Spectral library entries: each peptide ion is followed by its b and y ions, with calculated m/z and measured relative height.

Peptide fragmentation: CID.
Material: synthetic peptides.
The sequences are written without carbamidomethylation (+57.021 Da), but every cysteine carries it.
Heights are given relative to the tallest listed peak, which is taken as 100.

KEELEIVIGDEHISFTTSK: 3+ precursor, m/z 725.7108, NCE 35
234.14 2 y2
258.14 3 b2
292.16 1 y5(2+)
315.16 1 b5(2+)
335.19 4 y3
387.19 3 b3
392.22 1 y7(2+)
421.24 2 b7(2+)
436.24 8 y4
460.75 10 y8(2+)
477.78 1 b8(2+)
500.27 4 b4
506.29 1 b9(2+)
525.27 19 y9(2+)
583.31 17 y5
611.29 21 y11(2+)
628.32 4 b11(2+)
629.31 8 b5
667.83 32 y12(2+)
670.34 66 y6
696.85 42 b12(2+)
717.37 31 y13(2+)
742.40 17 b6
753.40 12 b13(2+)
773.91 8 y14(2+)
783.42 43 y7
796.91 6 b14(2+)
838.43 19 y15(2+)
841.47 24 b7
870.45 4 b15(2+)
894.97 10 y16(2+)
920.48 15 y8
954.55 17 b8
959.49 36 y17(2+)
971.49 1 b17(2+)
1011.57 4 b9
1015.01 24 b18(2+)
1024.02 100 y18(2+)
1049.53 7 y9
1126.60 29 b10
1164.55 7 y10
1221.57 28 y11
1255.64 10 b11
1334.66 11 y12
1392.70 1 b12
1433.73 8 y13
1546.81 1 y14
1592.82 1 b14

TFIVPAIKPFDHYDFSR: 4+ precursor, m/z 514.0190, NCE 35
175.12 1 y1
205.11 1 y3(2+)
249.12 48 b2
262.15 1 y2
275.46 1 y6(3+)
344.16 2 y5(2+)
362.21 5 b3
395.18 1 y9(3+)
409.22 2 y3
412.69 4 y6(2+)
435.78 1 b8(2+)
437.88 1 y10(3+)
456.26 3 b12(3+)
461.28 2 b4
470.20 1 y7(2+)
475.57 1 y11(3+)
484.30 1 b9(2+)
524.25 3 y4
543.74 1 y8(2+)
548.95 1 b14(3+)
564.62 1 y14(3+)
592.26 7 y9(2+)
615.35 1 b11(2+)
626.99 1 b16(3+)
629.37 6 b6
656.31 2 y10(2+)
687.31 3 y5
712.85 4 y11(2+)
742.45 1 b7
748.37 3 y12(2+)
765.41 1 b13(2+)
796.90 100 y13(2+)
824.37 1 y6
846.43 1 y14(2+)
870.54 1 b8
896.46 1 b15(2+)
939.40 1 y7
1086.46 1 y8
1183.52 1 y9
1311.61 1 y10

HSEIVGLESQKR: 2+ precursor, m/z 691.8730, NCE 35
225.10 16 b2
303.21 2 y2
312.16 3 b6(2+)
354.14 12 b3
409.23 3 y7(2+)
431.27 6 y3
433.22 6 b8(2+)
458.76 6 y8(2+)
467.22 29 b4
476.74 3 b9(2+)
515.31 3 y9(2+)
518.30 43 y4
566.29 37 b5
579.83 11 y10(2+)
623.31 55 b6
623.34 55 y11(2+)
647.35 57 y5
736.40 12 b7
760.43 17 y6
817.45 100 y7
865.44 22 b8
916.52 73 y8
952.47 7 b9
1029.61 39 y9
1080.53 6 b10
1158.65 48 y10
1208.63 20 b11
1245.68 17 y11

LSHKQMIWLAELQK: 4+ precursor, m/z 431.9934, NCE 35
138.09 1 y2(2+)
147.11 4 y1
156.10 1 b4(3+)
194.63 2 y3(2+)
201.12 4 b2
242.46 1 b6(3+)
259.15 8 y4(2+)
275.17 4 y2
280.16 1 b7(3+)
294.67 17 y5(2+)
338.18 1 b3
342.18 8 b8(3+)
351.21 1 y6(2+)
363.19 1 b6(2+)
379.88 20 b9(3+)
388.26 28 y3
403.56 100 b10(3+)
419.73 7 b7(2+)
444.25 1 y7(2+)
463.26 1 y11(3+)
466.28 1 b4
484.27 3 b12(3+)
508.95 6 y12(3+)
512.77 16 b8(2+)
517.30 73 y4
526.95 4 b13(3+)
566.32 1 y9(2+)
569.32 79 b9(2+)
588.34 32 y5
594.34 1 b5
604.83 21 b10(2+)
669.36 8 b11(2+)
694.39 1 y11(2+)
701.42 1 y6
725.38 1 b6
806.44 1 y13(2+)
838.46 1 b7
887.50 1 y7
1000.58 1 y8
1024.54 1 b8

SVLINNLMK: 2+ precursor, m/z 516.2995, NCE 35
147.11 1 y1
187.11 22 b2
253.14 1 y4(2+)
278.15 7 y2
300.19 21 b3
310.17 1 y5(2+)
391.24 2 y3
413.28 15 b4
423.25 73 y7(2+)
505.28 5 y4
527.32 1 b5
619.32 37 y5
641.36 2 b6
732.41 41 y6
754.45 4 b7
845.49 100 y7
885.49 8 b8
944.56 1 y8

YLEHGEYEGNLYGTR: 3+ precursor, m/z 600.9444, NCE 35
175.12 1 y1
272.13 1 b4(2+)
276.17 3 y2
277.15 2 b2
300.64 1 b5(2+)
305.17 3 y5(2+)
333.19 48 y3
362.19 2 y6(2+)
365.16 1 b6(2+)
390.70 2 y7(2+)
406.20 1 b3
446.70 4 b7(2+)
455.22 2 y8(2+)
496.25 100 y4
511.22 25 b8(2+)
536.76 3 y9(2+)
539.73 11 b9(2+)
543.26 3 b4
609.34 15 y5
629.79 3 y11(2+)
653.29 48 b11(2+)
698.32 1 y12(2+)
723.38 6 y6
729.32 7 b6
734.82 26 b12(2+)
762.84 3 y13(2+)
763.33 14 b13(2+)
780.40 14 y7
813.86 1 b14(2+)
819.38 1 y14(2+)
892.38 7 b7
909.44 2 y8
1021.43 6 b8
1072.51 1 y9
1078.45 4 b9
1192.49 7 b10
1258.57 1 y11
1305.57 3 b11

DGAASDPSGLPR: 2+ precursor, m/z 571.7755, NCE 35
173.06 7 b2
175.12 2 y1
244.09 35 b3
272.17 43 y2
313.68 1 y6(2+)
315.13 30 b4
371.20 1 y7(2+)
385.26 5 y3
402.16 16 b5
414.71 1 y8(2+)
442.28 7 y4
450.23 8 y9(2+)
485.75 10 y10(2+)
514.26 1 y11(2+)
517.19 49 b6
529.31 3 y5
614.24 1 b7
626.36 100 y6
701.27 3 b8
741.39 40 y7
758.30 2 b9
828.42 82 y8
871.38 38 b10
899.46 35 y9
968.43 1 b11
970.50 1 y10

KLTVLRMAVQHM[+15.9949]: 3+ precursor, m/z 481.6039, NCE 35
152.06 1 y2(2+)
166.05 12 y1
172.12 1 b3(2+)
216.09 1 y3(2+)
242.19 4 b2
265.62 1 y4(2+)
278.20 1 b5(2+)
301.14 1 y5(2+)
303.11 9 y2
343.23 1 b3
356.25 2 b6(2+)
421.77 6 b7(2+)
431.17 3 y3
442.30 2 b4
444.71 4 y7(2+)
457.29 2 b8(2+)
501.25 5 y8(2+)
506.82 4 b9(2+)
530.24 4 y4
550.79 8 y9(2+)
555.39 1 b5
570.85 13 b10(2+)
601.28 85 y5
601.31 85 y10(2+)
639.38 58 b11(2+)
657.85 100 y11(2+)
711.49 1 b6
732.32 2 y6
842.53 1 b7
888.42 1 y7
913.57 1 b8
1001.50 1 y8
1012.63 5 b9
1100.57 1 y9
1140.69 1 b10

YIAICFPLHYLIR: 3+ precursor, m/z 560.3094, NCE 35
175.12 1 y1
201.15 1 y3(2+)
277.15 6 b2
288.20 1 y2
348.19 2 b3
351.21 1 y5(2+)
401.29 1 y3
407.75 1 y6(2+)
456.28 1 y7(2+)
461.28 1 b4
529.81 1 y8(2+)
564.35 1 y4
609.83 7 y9(2+)
621.31 1 b5
639.82 1 b10(2+)
666.37 8 y10(2+)
696.36 1 b11(2+)
701.89 100 y11(2+)
752.90 1 b12(2+)
758.43 2 y12(2+)
768.37 1 b6
814.49 1 y6
865.43 1 b7
911.55 1 y7
978.51 1 b8
1058.61 1 y8
1115.57 1 b9
1218.65 1 y9
1278.63 1 b10
1391.72 1 b11

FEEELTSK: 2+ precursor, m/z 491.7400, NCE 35
147.11 1 y1
234.14 3 y2
277.12 36 b2
335.19 6 y3
406.16 5 b3
418.21 1 y7(2+)
448.28 4 y4
535.20 2 b4
577.32 11 y5
648.29 2 b5
706.36 100 y6
749.34 2 b6
835.40 10 y7
836.37 3 b7

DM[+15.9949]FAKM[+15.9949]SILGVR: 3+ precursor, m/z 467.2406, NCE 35
166.11 1 y3(2+)
175.12 1 y1
222.65 7 y4(2+)
263.07 8 b2
274.19 3 y2
279.19 1 y5(2+)
305.14 1 b5(2+)
322.71 1 y6(2+)
331.21 55 y3
378.66 2 b6(2+)
396.23 2 y7(2+)
410.14 4 b3
422.17 14 b7(2+)
444.29 100 y4
478.71 33 b8(2+)
481.18 4 b4
495.79 4 y9(2+)
535.26 24 b9(2+)
557.38 4 y5
563.77 4 b10(2+)
569.33 27 y10(2+)
609.27 2 b5
642.84 1 y11(2+)
644.41 3 y6
756.31 2 b6
791.44 1 y7
843.34 10 b7
956.42 9 b8

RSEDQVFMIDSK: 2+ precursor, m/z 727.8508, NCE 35
234.14 25 y2
244.14 1 b2
349.17 16 y3
358.17 1 b6(2+)
373.18 4 b3
420.22 1 y7(2+)
431.71 2 b7(2+)
462.26 11 y4
484.25 1 y8(2+)
488.21 48 b4
497.23 2 b8(2+)
553.77 1 b9(2+)
593.30 14 y5
606.28 1 y10(2+)
611.28 1 b10(2+)
616.27 8 b5
649.80 1 y11(2+)
654.80 1 b11(2+)
715.34 25 b6
740.36 14 y6
839.43 3 y7
862.41 32 b7
967.49 29 y8
993.45 36 b8
1082.52 4 y9
1106.53 42 b9
1211.56 1 y10
1221.56 100 b10
1298.59 3 y11
1308.59 13 b11